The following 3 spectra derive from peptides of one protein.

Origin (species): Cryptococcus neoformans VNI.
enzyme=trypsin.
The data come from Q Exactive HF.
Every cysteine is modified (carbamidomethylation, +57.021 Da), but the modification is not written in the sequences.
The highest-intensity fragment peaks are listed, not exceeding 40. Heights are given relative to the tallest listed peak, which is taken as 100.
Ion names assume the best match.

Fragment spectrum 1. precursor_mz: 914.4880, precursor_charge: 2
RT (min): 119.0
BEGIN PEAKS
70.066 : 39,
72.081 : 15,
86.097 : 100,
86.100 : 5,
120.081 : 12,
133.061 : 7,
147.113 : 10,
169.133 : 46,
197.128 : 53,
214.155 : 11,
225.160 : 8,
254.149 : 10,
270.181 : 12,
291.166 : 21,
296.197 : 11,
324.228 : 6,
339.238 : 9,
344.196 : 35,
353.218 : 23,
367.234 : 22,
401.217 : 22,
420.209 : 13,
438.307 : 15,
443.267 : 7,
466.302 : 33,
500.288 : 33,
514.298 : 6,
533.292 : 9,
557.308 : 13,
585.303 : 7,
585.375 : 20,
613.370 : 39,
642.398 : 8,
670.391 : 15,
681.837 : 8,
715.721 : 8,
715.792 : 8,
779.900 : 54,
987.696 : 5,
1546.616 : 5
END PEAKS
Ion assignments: 147.113 = y1+ +K | 291.166 = y3+ +GS | 420.209 = y4+ +E | 533.292 = y5+ +L | 681.837 = y14++ | 779.900 = y16++ +PV | 270.181 = b3+ +VGI | 367.234 = b4+ +P | 466.302 = b5+ +V | 613.370 = b6+ +F | 670.391 = b7+ +G | 339.238 = a4+ | 438.307 = a5+ | 585.375 = a6+ | 642.398 = a7+ | 169.133 = int PV-CO | 197.128 = int PV | 344.196 = int PVF | 401.217 = int PVFG | 585.303 = int PVFGPS | 70.066 = Imm-P | 72.081 = Imm-V | 86.097 = Imm-L/I | 120.081 = Imm-F
Top hit: VGIPVFGPSPAAAMLEGSK
Confidence in the match: 99%

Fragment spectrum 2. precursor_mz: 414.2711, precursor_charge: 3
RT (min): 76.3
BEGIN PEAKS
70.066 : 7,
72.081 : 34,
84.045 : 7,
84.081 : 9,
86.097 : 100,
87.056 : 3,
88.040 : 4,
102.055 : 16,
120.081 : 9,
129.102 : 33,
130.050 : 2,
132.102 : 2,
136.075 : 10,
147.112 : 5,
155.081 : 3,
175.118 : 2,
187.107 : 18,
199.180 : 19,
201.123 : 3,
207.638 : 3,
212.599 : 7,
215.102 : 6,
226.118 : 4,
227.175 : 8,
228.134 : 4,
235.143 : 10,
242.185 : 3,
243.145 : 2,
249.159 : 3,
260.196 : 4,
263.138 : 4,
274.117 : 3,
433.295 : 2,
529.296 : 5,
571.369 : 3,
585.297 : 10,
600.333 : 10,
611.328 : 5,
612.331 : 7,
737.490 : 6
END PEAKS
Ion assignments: 147.112 = y1+ +K | 260.196 = y2+ +I | 207.638 = y4++ +PG | 737.490 = y7+ +PLL | 433.295 = y8++ +K | 571.369 = y10++ +YI | 263.138 = b2+ +VY | 129.102 = y1-H2O+ | 242.185 = y2-H2O+ | 235.143 = a2+ | 155.081 = int PG | 199.180 = int LL-CO | 227.175 = int LL | 70.066 = Imm-P | 72.081 = Imm-V | 84.081 = Imm-K-NH3 | 86.097 = Imm-L/I | 136.075 = Imm-Y
Top hit: VYIKPLLPGIK
Confidence in the match: 99%

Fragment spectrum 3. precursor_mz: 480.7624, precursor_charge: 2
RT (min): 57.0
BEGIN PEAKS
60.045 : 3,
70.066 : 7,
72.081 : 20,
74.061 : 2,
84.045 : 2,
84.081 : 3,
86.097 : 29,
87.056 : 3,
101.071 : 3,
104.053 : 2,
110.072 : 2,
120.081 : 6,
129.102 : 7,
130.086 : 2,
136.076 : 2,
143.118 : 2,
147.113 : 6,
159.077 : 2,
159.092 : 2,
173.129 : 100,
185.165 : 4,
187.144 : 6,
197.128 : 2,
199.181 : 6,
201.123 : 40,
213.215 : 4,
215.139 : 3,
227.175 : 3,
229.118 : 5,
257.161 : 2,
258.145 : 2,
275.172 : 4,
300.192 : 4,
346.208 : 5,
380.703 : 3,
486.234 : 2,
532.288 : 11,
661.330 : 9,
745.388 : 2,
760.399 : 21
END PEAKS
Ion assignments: 147.113 = y1+ +K | 275.172 = y2+ +Q | 346.208 = y3+ +A | 532.288 = y4+ +W | 661.330 = y5+ +E | 760.399 = y6+ +V | 380.703 = y6++ | 201.123 = b2+ +SI | 300.192 = b3+ +V | 129.102 = y1-H2O+ | 130.086 = y1-NH3+ | 257.161 = y2-H2O+ | 258.145 = y2-NH3+ | 60.045 = a1+ | 173.129 = a2+ | 229.118 = int VE | 486.234 = int VEWA | 72.081 = Imm-V | 84.045 = Imm-E-H2O | 84.081 = Imm-K-NH3 | 86.097 = Imm-L/I | 101.071 = Imm-Q | 159.092 = Imm-W
Top hit: SIVEWAQK
Confidence in the match: 99%

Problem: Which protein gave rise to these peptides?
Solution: Bifunctional purine biosynthetic protein ADE5,7 (ADE57, J9VYP5).

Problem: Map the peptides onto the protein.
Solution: SIVEWAQK (72-79), VGIPVFGPSPAAAMLEGSK (104-122), VYIKPLLPGIK (679-689).

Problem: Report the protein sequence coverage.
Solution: Coverage by residue: 38 of 802 (5%).